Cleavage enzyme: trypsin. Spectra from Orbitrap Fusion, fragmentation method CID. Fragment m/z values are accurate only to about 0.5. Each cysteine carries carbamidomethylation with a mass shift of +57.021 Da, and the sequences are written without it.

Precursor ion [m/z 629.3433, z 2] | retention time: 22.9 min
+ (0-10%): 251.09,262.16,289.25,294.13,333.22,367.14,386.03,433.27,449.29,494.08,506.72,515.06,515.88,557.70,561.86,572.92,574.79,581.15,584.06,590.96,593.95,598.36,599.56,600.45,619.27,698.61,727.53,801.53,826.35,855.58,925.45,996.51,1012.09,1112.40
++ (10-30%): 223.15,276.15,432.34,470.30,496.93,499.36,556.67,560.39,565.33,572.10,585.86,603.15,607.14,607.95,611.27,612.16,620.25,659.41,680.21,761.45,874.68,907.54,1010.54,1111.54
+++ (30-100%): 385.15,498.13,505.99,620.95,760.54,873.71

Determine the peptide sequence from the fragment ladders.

The precursor, m/z 629.3433 with charge state 2+, has neutral mass 1256.672 Da.

Starting from water plus a proton (19.018), the y series reads from the C-terminus:
y2 262.16: +243.14 = a gap that may be D + K/Q, or E + N, or G + W, or R + S (this step gives no order)
y3 333.22: +71.06 = A
y4 432.34: +99.12 = V
y5 560.39: +128.05 = K/Q
y6 659.41: +99.02 = V
y7 760.54: +101.13 = T
y8 873.71: +113.17 = L/I
y9 1010.54: +136.83 = H
The last y ion falls 247.14 short of MH+, which corresponds to a gap that may be C(+57.02) + S (this step gives no order)

We read the b series from the N-terminus, starting from a proton (1.007):
b 385.15: +384.14 = an open gap
b 498.13: +112.98 = L/I
b 826.35: +328.22 = an open gap
b 925.45: +99.10 = V
b 996.51: +71.06 = A
b 1111.54: +115.03 = D
From: last b ion; to: whole peptide (MH+ - H2O); difference: 128.13 = K/Q

That gives {247.14}HLTV(K/Q)VAD(K/Q); these steps do not settle the rest. Each L may be isoleucine.

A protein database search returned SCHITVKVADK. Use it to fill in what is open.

247.14 Da is SC(+57.02), whose residues add up to 247.063.
The whole peptide comes to 1256.655 Da, against 1256.672 measured.

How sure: very strong
Fragment annotation:
505.99,y9^2
760.54,y7
873.71,y8
498.13,b4
385.15,b3
620.25,p-H2O^2
1010.54,y9
585.86,y10^2
761.45,y7 iso1
659.41,y6
432.34,y4
680.21,b6-H2O
470.30,a4
1111.54,b10
560.39,y5
874.68,y8 iso1
907.54,b8-H2O
826.35,b7
925.45,b8
386.03,b3 iso1
855.58,y8-H2O
581.15,b5-H2O
333.22,y3
1112.40,b10 iso1
367.14,b3-H2O
996.51,b9
262.16,y2
433.27,y4 iso1